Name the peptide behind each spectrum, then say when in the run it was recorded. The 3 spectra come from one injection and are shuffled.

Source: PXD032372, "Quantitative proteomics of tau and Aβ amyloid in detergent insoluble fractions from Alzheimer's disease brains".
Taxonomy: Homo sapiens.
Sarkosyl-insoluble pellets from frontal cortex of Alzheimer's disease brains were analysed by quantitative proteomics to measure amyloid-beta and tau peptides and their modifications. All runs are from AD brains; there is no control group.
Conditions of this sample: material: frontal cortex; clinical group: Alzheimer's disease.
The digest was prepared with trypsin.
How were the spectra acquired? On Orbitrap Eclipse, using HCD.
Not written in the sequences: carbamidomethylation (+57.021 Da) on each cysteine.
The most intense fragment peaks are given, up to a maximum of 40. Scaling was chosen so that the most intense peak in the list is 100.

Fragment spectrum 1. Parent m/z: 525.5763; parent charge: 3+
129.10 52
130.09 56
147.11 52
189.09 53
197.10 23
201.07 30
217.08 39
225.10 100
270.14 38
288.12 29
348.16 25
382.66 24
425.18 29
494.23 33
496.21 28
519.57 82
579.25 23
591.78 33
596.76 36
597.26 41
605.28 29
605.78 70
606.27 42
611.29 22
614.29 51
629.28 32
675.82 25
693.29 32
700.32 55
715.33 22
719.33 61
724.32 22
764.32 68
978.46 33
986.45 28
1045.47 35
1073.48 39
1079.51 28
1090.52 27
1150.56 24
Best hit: HSEAATAQREEW[Dioxidation]K
Probability: 90%
Alternatives: none
Marked peaks: 129.10 -> y_1-H2O, 130.09 -> y_1-NH3, 147.11 -> y_1, 189.09 -> internal SE-CO, 197.10 -> a_2, 217.08 -> internal SE, 225.10 -> b_2, 288.12 -> internal SEA, 348.16 -> y_2-NH3, 425.18 -> b_4, 496.21 -> b_5, 519.57 -> prec-H2O^3, 579.25 -> b_6-H2O, 597.26 -> b_6, 605.78 -> b_11^2, 611.29 -> y_10^2, 675.82 -> y_11^2, 719.33 -> y_12^2, 978.46 -> y_7, 1079.51 -> y_8
RT: 20.7 min

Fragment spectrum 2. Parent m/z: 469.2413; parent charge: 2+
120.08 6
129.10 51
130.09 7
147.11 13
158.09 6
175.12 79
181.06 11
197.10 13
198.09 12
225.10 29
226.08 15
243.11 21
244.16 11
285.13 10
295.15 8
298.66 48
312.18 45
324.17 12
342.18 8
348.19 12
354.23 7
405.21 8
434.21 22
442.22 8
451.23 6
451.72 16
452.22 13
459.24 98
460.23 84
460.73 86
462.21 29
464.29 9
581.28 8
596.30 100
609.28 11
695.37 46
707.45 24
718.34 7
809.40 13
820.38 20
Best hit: QNVHFHR
Probability: 99%
Alternatives: none
Marked peaks: 120.08 -> immonium F, 158.09 -> y_1-NH3, 175.12 -> y_1, 225.10 -> b_2-H2O, 226.08 -> b_2-NH3, 243.11 -> b_2, 285.13 -> internal HF, 295.15 -> y_2-NH3, 298.66 -> y_4^2, 312.18 -> y_2, 324.17 -> b_3-H2O, 342.18 -> b_3, 348.19 -> y_5^2, 405.21 -> y_6^2, 442.22 -> y_3-NH3, 459.24 -> y_3, 460.23 -> prec-H2O^2, 460.73 -> prec-NH3^2, 462.21 -> b_4-NH3, 596.30 -> y_4, 609.28 -> b_5-NH3, 695.37 -> y_5
RT: 26.8 min

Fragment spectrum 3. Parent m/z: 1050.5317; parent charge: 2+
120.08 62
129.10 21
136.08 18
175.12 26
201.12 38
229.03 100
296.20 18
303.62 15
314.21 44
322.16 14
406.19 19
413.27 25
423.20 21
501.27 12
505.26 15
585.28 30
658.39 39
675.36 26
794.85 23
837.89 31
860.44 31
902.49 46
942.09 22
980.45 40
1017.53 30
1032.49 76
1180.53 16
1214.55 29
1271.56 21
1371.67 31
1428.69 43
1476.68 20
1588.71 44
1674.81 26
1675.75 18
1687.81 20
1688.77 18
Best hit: TVLVVCGPEQN[Deamidated]GAVGLVCAR
Probability: 95%
Alternatives: none
Marked peaks: 175.12 -> y_1, 201.12 -> b_2, 296.20 -> b_3-H2O, 314.21 -> b_3, 406.19 -> y_3, 413.27 -> b_4, 505.26 -> y_4, 675.36 -> y_6, 902.49 -> y_9, 1017.53 -> y_10, 1371.67 -> y_13, 1428.69 -> y_14, 1588.71 -> y_15, 1687.81 -> y_16
RT: 85.2 min